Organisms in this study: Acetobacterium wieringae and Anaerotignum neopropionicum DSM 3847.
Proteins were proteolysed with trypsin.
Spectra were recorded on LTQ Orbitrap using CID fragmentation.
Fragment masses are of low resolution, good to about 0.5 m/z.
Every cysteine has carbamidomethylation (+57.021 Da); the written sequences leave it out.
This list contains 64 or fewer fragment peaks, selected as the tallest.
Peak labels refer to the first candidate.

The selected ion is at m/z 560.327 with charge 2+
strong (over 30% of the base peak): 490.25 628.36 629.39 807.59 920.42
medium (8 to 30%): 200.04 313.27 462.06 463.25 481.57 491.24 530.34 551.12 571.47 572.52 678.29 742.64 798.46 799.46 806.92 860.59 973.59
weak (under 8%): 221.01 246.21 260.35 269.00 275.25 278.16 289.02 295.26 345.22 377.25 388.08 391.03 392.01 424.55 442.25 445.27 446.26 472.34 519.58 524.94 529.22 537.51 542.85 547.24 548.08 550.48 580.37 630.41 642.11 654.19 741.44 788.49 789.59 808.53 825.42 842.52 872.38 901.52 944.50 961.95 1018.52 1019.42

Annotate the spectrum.
* 278.16 = y2
* 377.25 = y3
* 678.29 = y6
* 807.59 = y7
* 920.42 = y8
* 200.04 = b2
* 313.27 = b3
* 442.25 = b4
* 842.52 = b8
* 973.59 = b9
* 547.24 = y5-H2O
* 789.59 = y7-H2O
* 295.26 = b3-H2O
* 537.51 = b5-H2O
* 825.42 = b8-NH3
* 551.12 = precursor-H2O++
* 808.53 = y7 13C

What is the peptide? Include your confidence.
AKIELSTVMK
Est. probability: 0.99